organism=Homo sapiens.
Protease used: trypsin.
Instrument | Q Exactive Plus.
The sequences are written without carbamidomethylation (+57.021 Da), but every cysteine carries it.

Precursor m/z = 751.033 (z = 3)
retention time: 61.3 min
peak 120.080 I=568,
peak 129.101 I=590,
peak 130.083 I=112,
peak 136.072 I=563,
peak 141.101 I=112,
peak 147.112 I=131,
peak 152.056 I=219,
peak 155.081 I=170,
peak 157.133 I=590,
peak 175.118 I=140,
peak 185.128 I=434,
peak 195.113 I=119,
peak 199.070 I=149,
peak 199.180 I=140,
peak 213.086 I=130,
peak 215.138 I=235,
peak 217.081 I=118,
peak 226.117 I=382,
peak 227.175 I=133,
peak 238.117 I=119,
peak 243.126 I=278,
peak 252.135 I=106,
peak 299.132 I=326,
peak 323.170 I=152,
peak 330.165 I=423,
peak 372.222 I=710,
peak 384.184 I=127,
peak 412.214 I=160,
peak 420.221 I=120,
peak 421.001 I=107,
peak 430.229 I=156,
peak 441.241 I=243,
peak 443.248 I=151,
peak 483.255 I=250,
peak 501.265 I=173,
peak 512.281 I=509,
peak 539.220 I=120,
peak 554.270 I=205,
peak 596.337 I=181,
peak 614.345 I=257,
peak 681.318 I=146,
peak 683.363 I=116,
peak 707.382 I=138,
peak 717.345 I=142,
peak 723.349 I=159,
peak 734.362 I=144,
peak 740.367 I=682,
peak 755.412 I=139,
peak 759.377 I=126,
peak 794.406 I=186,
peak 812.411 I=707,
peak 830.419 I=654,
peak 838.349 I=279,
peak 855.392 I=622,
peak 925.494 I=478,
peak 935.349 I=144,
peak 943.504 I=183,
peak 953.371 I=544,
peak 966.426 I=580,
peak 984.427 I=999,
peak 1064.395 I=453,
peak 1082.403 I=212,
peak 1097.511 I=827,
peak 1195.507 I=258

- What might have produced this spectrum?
  LASGTAISELIIEDNNAS[Phospho]PQK 0.99

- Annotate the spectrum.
  147.112 = y1 +K, 372.222 = y3 +PQ, 539.220 = y4 +S[Phospho], 838.349 = y7 +NNA, 953.371 = y8 +D, 1082.403 = y9 +E, 1195.507 = y10 +I, 185.128 = b2 +LA, 430.229 = b5 +SGT, 501.265 = b6 +A, 614.345 = b7 +I, 830.419 = b9 +SE, 943.504 = b10 +L, 129.101 = y1-H2O, 441.241 = y4-H3PO4, 512.281 = y5-H3PO4, 740.367 = y7-H3PO4, 855.392 = y8-H3PO4, 935.349 = y8-H2O, 984.427 = y9-H3PO4, 1064.395 = y9-H2O, 1097.511 = y10-H3PO4, 412.214 = b5-H2O, 483.255 = b6-H2O, 596.337 = b7-H2O, 683.363 = b8-H2O, 812.411 = b9-H2O, 925.494 = b10-H2O, 157.133 = a2, 199.070 = int. SE-H2O, 199.180 = int. LI-CO, 217.081 = int. SE, 226.117 = int. PQ, 227.175 = int. LI, 330.165 = int. ISE, 443.248 = int. ISEL

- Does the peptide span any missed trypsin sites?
  Zero missed sites.

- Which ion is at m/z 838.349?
  The peak at m/z 838.349 comes from y7, that is, the last 7 residues (NNASPQK), charge 1+.

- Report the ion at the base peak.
  m/z 984.427 is y9-H3PO4: the last 9 residues (EDNNASPQK), charge 1+ after loss of phosphoric acid.

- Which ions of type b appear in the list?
  b2, b5, b6, b7, b9 and b10.